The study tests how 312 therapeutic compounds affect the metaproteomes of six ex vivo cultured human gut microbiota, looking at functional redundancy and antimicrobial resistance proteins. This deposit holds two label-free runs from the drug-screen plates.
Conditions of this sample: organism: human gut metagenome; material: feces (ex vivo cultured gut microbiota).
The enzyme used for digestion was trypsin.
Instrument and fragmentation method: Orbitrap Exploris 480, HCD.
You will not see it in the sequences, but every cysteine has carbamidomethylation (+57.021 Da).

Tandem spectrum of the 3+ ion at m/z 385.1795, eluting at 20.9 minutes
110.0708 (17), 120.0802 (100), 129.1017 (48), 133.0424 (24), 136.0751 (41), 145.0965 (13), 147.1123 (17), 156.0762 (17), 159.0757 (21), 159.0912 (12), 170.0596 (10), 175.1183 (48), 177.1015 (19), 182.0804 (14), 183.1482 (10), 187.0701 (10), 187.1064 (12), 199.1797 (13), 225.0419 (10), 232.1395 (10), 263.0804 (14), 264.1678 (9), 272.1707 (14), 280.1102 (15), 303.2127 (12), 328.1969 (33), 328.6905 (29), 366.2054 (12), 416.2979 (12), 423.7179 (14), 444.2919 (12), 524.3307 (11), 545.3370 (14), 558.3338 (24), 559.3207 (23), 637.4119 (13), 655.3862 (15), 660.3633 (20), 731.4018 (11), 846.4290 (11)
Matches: {"CFDADELKR": 0.99}
Modified residues: only the fixed ones
Calculated mass: 1152.5234 Da
Mass error: -5.8 ppm
Intensity explained: 39%
Bond coverage: 7 of 8
Observed mass: 1152.517 Da
Specificity: one end was not made by the enzyme
What each peak is: {"175.12": "y1", "303.21": "y2", "416.30": "y3", "545.34": "y4", "660.36": "y5", "731.40": "y6", "366.21": "y6^2+", "846.43": "y7", "423.72": "y7^2+", "264.17": "y4-H2O^2+", "133.04": "a1", "280.11": "a2", "120.08": "immonium F"}